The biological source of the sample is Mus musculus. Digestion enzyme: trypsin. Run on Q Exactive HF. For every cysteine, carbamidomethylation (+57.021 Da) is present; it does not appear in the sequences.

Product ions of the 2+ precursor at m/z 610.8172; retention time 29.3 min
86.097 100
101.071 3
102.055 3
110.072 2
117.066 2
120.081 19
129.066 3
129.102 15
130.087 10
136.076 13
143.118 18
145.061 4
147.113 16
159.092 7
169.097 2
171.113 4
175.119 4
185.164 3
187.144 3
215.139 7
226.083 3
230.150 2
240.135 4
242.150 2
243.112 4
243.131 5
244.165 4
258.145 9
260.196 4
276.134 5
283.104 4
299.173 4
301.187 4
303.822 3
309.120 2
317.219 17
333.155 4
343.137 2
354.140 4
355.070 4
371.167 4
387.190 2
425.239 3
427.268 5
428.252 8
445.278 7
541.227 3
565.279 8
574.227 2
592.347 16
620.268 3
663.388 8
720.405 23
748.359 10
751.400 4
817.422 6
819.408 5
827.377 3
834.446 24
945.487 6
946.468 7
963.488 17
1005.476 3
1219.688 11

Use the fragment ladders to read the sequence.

From precursor m/z 610.8172 and charge 2+, the neutral mass comes to 1219.620 Da.

y series | from C-terminus | start H2O + H+ (19.018):
y1 147.113: +128.095 = K
y2 260.196: +113.083 = L/I
y3 317.219: +57.023 = G
y4 445.278: +128.059 = Q
y5 592.347: +147.069 = F
y6 663.388: +71.041 = A
y7 720.405: +57.017 = G
y8 834.446: +114.041 = N
y9 963.488: +129.042 = E
Intact peptide (MH+) less the final y ion: 257.14 = maybe E + K, or R + T; order not shown

Reading from the N-terminal end, the b series starts at a proton (1.007):
b2 145.061: +144.054 = maybe G + S; order not shown
b3 258.145: +113.084 = L/I
b4 387.190: +129.045 = E

Result: {144.054}LENGAFQGLK, incomplete where a mass is shown. Mass does not tell L from I, so L stands for either.

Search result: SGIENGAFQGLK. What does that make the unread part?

The gap of 144.054 is SG, calculated 144.053.
Whole peptide: calculated 1219.620 Da, measured 1219.620.

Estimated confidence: near certain
Fragment matches: imm(L/I) = 86.097, y8 = 834.446, y7 = 720.405, imm(F) = 120.081, internal-GI-CO = 143.118, y9 = 963.488, y3 = 317.219, y5 = 592.347, y1 = 147.113, y1-H2O = 129.102, y1-NH3 = 130.087, b3 = 258.145, y4-NH3 = 428.252, y6 = 663.388, y4 = 445.278, y9-NH3 = 946.468, y9-H2O = 945.487, y8-NH3 = 817.422, y4-H2O = 427.268, internal-FQ = 276.134, internal-GI = 171.113, internal-QGL = 299.173, b3-H2O = 240.135, b2 = 145.061, y2 = 260.196, internal-FQG = 333.155, imm(Q) = 101.071, b6-NH3 = 541.227, internal-GA = 129.066, imm(E) = 102.055, b4 = 387.190, a3 = 230.150, a2 = 117.066